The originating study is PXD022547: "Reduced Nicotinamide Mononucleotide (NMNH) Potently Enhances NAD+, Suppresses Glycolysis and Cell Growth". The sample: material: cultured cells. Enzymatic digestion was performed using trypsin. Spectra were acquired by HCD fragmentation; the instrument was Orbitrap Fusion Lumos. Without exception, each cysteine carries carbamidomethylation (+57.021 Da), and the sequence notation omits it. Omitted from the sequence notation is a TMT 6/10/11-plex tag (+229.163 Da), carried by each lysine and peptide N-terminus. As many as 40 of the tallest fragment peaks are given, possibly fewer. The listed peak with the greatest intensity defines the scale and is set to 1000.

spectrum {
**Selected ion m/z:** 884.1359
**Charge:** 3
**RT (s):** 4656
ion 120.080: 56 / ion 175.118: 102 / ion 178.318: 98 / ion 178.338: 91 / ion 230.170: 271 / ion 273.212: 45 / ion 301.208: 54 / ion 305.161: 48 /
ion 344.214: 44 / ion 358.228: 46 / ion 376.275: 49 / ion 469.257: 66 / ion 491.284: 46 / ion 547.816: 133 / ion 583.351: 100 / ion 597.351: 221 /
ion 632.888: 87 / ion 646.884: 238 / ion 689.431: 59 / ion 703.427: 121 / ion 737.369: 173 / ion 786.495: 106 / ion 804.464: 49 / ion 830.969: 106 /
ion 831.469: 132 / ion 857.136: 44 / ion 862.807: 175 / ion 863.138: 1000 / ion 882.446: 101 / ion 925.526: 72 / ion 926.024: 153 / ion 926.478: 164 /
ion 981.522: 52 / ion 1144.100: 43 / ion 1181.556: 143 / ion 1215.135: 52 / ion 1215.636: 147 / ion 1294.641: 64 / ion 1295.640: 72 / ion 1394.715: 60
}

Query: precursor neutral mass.
Using (m/z − 1.00728) × 3, the mass is 2649.386 Da.

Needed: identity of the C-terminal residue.
Arginine, written R.

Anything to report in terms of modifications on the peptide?
Reportable modification: yes; oxidation on M11.

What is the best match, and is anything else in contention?
AGYTDKVVIGM(ox)DVAASEFFR (prob. 0.99)

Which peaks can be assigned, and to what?
175.118: y1, 469.257: y3, 926.478: y8, 301.208: b1, 358.228: b2, 737.369: b5, 547.816: b6++, 597.351: b7++, 646.884: b8++, 703.427: b9++, 305.161: y2-NH3, 1181.556: y11-CH4SO, 1294.641: y12-CH4SO, 273.212: a1, 862.807: prec-CH4SO+++, 120.080: immonium F, 230.170: tag ion, 1295.640: y12-CH4SO isotope

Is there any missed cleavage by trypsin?
Cleavage did not occur after K6; the total is 1.

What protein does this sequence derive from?
Alpha-enolase (ENO1, P06733), residues 234 to 253.

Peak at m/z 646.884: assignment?
For m/z 646.884, the assignment is b8++: the first 8 residues (AGYTDKVV), charge 2+.

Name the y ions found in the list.
y1, y3 and y8.